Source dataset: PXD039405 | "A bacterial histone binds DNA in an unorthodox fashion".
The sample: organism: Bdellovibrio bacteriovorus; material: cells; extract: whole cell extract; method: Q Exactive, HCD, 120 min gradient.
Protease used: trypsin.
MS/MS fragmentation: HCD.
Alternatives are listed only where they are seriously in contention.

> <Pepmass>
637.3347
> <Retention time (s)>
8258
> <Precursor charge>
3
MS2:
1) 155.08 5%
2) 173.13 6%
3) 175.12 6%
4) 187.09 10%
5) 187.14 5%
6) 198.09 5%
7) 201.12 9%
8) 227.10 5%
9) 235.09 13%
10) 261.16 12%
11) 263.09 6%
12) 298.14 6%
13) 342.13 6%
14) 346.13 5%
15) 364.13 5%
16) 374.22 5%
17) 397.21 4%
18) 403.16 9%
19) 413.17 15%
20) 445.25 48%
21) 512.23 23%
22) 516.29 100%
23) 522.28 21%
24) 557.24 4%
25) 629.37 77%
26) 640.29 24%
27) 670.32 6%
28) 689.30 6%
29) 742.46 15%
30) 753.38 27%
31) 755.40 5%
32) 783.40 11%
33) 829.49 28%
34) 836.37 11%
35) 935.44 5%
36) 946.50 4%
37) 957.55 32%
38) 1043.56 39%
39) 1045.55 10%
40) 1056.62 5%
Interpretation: MMTIETFVGASLLAAQAR
Confidence: 0.99
Lower-ranked matches: none
Elemental formula: C83H140N22O25S2 | Mass error: +1.1 ppm | Matched intensity: 60% | Bond coverage: 11 of 17 | Taxon: Bdellovibrio bacteriovorus
Peak assignments: 173.13 is int SL-CO | 175.12 is y1 | 201.12 is int SL | 235.09 is a2 | 263.09 is b2 | 346.13 is b3-H2O | 364.13 is b3 | 374.22 is y3 | 445.25 is y4 | 516.29 is y5 | 629.37 is y6 | 689.30 is b6-H2O | 742.46 is y7 | 829.49 is y8 | 836.37 is b7-H2O | 935.44 is b8-H2O | 957.55 is y10 | 1056.62 is y11